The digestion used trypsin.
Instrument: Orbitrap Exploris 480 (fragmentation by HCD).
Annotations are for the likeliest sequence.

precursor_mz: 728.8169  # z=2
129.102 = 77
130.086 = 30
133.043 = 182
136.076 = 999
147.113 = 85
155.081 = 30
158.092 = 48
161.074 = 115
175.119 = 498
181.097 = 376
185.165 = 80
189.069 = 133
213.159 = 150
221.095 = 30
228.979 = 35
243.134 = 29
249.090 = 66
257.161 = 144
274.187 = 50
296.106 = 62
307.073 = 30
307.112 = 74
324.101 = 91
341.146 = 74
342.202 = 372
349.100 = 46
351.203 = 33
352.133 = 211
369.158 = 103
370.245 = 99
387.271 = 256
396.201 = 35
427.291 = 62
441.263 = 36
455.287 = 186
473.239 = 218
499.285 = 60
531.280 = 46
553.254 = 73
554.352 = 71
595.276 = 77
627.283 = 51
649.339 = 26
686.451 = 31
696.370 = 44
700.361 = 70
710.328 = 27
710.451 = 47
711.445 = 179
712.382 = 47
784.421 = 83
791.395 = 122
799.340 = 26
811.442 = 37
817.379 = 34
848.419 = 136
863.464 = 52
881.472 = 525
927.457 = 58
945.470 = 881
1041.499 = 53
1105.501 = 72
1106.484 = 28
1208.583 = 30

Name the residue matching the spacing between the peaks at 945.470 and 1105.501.
The residue mass of cysteine (C) with carbamidomethylation is 160.031, which matches the gap of 160.031.

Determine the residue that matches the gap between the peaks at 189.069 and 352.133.
The residue matching the gap of 163.064 is tyrosine (Y), residue mass 163.063.

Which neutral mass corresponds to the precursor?
First m/z − 1.00728, then × 2: 1455.619 Da.

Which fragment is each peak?
y1 +K 147.113
y5 595.276
y7 +PV 791.395
y7^2 396.201
y8 +G 848.419
y9 +P 945.470
y9^2 473.239
y10 +C(+57.02) 1105.501
y10^2 553.254
b2 +GM 189.069
b3 +Y 352.133
y1-H2O 129.102
y1-NH3 130.086
y5-CH4SO 531.280
y8-CH4SO 784.421
y9-CH4SO 881.472
y9-H2O 927.457
y10-CH4SO 1041.499
a2 161.074
int PGPV 351.203
int PGPVM(+15.99)E 627.283
immonium C(cam) 133.043
immonium Y 136.076

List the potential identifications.
GMYC(+57.02)PGPVM(+15.99)ETAK
Probability correct: 0.99
Other candidates: none found